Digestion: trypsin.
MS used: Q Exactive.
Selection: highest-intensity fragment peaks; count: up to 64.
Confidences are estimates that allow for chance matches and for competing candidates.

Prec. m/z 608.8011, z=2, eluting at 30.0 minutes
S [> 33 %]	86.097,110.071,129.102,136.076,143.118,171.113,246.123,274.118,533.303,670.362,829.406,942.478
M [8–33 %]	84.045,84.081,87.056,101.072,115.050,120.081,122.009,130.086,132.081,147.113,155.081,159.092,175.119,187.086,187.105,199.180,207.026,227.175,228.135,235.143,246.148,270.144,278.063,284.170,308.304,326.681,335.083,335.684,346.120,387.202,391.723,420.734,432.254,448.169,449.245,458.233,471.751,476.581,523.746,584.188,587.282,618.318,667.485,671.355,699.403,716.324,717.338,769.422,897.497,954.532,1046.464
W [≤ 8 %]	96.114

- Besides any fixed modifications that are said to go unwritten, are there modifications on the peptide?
  Yes. Modification list: methylthio (MMTS) blocking on C3.

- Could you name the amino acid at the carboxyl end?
  It is arginine (R).

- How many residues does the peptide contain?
  The peptide is 12 residues long.

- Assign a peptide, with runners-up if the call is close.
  {"GLC[+45.9877]GAVHTSVAR": 0.99}

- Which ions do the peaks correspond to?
  86.097 Imm-L/I; 110.071 Imm-H; 143.118 a_2+; 171.113 b_2+; 175.119 y_1+; 228.135 internal GAV; 278.063 internal C[+45.9877]GA; 326.681 y_6-H2O++; 335.684 y_6++; 420.734 y_8++; 432.254 y_4+; 448.169 b_5+; 449.245 y_9++; 523.746 y_10++; 533.303 y_5+; 670.362 y_6+; 769.422 y_7+; 897.497 y_9+
Probable co-eluting peptide: SWLLEESSHK, charge 2, m/z 608.30; its peaks: 147.113 y_1+; 274.118 b_2+; 284.170 y_2+; 387.202 b_3+; 458.233 y_4+; 716.324 y_6+; 829.406 y_7+